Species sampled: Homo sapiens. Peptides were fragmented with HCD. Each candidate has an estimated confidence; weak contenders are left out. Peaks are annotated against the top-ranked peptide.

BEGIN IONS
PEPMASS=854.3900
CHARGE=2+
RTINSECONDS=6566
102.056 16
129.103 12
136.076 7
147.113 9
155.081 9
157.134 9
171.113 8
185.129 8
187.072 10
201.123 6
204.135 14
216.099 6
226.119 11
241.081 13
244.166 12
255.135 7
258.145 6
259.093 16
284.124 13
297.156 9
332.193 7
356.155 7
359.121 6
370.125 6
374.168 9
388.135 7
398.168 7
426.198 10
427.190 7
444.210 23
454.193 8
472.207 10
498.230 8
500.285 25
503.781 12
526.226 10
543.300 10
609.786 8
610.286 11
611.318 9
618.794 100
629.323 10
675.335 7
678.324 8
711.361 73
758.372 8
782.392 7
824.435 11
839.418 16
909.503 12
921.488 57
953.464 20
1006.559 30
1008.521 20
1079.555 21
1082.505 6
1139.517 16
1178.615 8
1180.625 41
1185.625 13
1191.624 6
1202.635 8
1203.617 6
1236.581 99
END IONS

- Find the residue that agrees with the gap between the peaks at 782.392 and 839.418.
  The step is 57.026; glycine (G) has residue mass 57.021 and matches it.

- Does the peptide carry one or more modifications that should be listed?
  Yes, it bears deamidation on N3.

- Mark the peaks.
  y7 = 711.361, y8 = 782.392, y9 = 839.418, y10 = 953.464, y11 = 1082.505, y12 = 1139.517, y13 = 1236.581, y13 2+ = 618.794, y14 2+ = 675.335, b2 = 187.072, b4 = 359.121, b5 = 472.207, y13-H2O 2+ = 609.786, y13-NH3 2+ = 610.286, b5-H2O = 454.193, a5 = 444.210, GAP internal = 226.119, PGE internal = 284.124, PGEN internal = 398.168, PGENGA internal = 526.226, immonium E = 102.056

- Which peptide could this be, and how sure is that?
  GEN(+0.98)GLPGENGAPGPMGPR (confidence 99%)